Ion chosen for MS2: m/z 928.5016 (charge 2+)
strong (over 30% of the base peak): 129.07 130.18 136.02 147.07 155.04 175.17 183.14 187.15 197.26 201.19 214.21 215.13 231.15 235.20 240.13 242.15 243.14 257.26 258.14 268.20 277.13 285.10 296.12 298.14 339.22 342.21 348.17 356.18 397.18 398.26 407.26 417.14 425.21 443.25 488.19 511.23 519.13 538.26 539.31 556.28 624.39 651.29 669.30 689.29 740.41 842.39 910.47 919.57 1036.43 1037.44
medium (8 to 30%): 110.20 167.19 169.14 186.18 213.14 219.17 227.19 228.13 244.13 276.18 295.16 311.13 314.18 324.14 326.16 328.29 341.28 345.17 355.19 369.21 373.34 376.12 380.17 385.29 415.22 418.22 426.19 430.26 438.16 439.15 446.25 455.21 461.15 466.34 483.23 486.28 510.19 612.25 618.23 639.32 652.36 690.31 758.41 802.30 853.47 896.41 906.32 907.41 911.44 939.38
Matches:
* Q(deam)IVTLTYPHIGNVGTNK	high
Mods: deamidation on Q1
Molecular formula: C83H134N22O26
Monoisotopic mass: 1854.9840 Da
Bonds covered: 8 of 16
Residues the ladder does not order: Q1-I2, T6-Y7, H9-I10, G11-N16
Ion assignments:
* 1036.43 = y10
* 215.13 = a2
* 425.21 = b4-H2O
* 243.14 = b2
* 129.07 = y1-H2O
* 689.29 = y7
* 147.07 = y1
* 1037.44 = y10 iso1
* 443.25 = b4
* 136.02 = Imm-Y
* 342.21 = b3
* 538.26 = b5-H2O
* 919.57 = prec-H2O²⁺
* 556.28 = b5
* 324.14 = b3-H2O
* 802.30 = b7-H2O or y8
* 415.22 = a4
* 690.31 = y7 iso1
* 314.18 = a3
* 939.38 = y9
* 639.32 = b6-H2O
* 345.17 = y3-NH3

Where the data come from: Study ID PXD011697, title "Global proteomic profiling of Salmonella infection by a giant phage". Source organism: Salmonella phage SPN3US. Sample conditions: material: cells; medium: M9CA medium with glucose. Digested with trypsin. Instrument | Orbitrap Fusion Lumos. Fragments were measured at unit resolution, so match them within 0.5 m/z.